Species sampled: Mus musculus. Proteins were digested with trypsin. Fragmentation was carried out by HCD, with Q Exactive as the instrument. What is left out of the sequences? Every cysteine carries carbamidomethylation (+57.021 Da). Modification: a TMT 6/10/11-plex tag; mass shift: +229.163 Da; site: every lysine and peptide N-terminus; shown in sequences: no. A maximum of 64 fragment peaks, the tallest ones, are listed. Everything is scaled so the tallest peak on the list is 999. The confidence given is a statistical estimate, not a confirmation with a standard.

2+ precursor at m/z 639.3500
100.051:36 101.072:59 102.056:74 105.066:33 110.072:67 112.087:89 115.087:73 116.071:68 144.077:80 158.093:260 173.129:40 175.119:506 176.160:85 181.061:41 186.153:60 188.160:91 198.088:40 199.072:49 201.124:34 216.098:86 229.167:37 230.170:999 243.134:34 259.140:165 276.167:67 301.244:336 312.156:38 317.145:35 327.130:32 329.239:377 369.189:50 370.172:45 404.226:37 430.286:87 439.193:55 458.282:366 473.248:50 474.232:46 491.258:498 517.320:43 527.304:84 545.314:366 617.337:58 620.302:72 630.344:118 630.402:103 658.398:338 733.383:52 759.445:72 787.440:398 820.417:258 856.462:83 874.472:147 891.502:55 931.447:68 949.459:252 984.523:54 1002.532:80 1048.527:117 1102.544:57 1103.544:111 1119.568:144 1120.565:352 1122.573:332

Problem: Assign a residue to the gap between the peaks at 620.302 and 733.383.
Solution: Here the gap is 113.081, a match for leucine or isoleucine (L/I) with its residue mass of 113.084.

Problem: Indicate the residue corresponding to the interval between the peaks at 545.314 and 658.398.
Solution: gap=113.084; residue=leucine or isoleucine (L/I); residue mass=113.084

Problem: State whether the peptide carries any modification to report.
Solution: None to report.

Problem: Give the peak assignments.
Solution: 230.170 (tag ion); 175.119 (y1+); 491.258 (y4+); 787.440 (b5+); 329.239 (b1+); 545.314 (b3+); 458.282 (b2+); 658.398 (b4+); 301.244 (a1+); 158.093 (y1-NH3+); 820.417 (y7+); 949.459 (y8+); 259.140 (y2-NH3+); 874.472 (b6+); 630.344 (parent-H2O++); 630.402 (a4+); 112.087 (Imm-R-NH3); 430.286 (a2+); 216.098 (internal-SQ); 527.304 (b3-H2O+); 856.462 (b6-H2O+); 1002.532 (b7+); 102.056 (Imm-E); 759.445 (a5+); 620.302 (y5+); 931.447 (y8-H2O+); 276.167 (y2+); 101.072 (Imm-Q); 984.523 (b7-H2O+); 733.383 (y6+); 473.248 (y4-H2O+); 474.232 (y4-NH3+); 517.320 (a3+); 173.129 (internal-SL-CO); 198.088 (internal-SQ-H2O); 404.226 (y3+); 317.145 (internal-SQT); 243.134 (internal-LE); 201.124 (internal-SL)

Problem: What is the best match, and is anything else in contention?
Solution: VESLESQTR (confident, 99%)

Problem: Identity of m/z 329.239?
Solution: m/z 329.239 is due to b1+, that is, the first residue (V), charge 1+.

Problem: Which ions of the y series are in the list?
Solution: y1, y2, y3, y4, y5, y6, y7 and y8.

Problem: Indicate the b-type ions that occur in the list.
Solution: b1, b2, b3, b4, b5, b6 and b7.

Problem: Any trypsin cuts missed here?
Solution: No missed cleavages.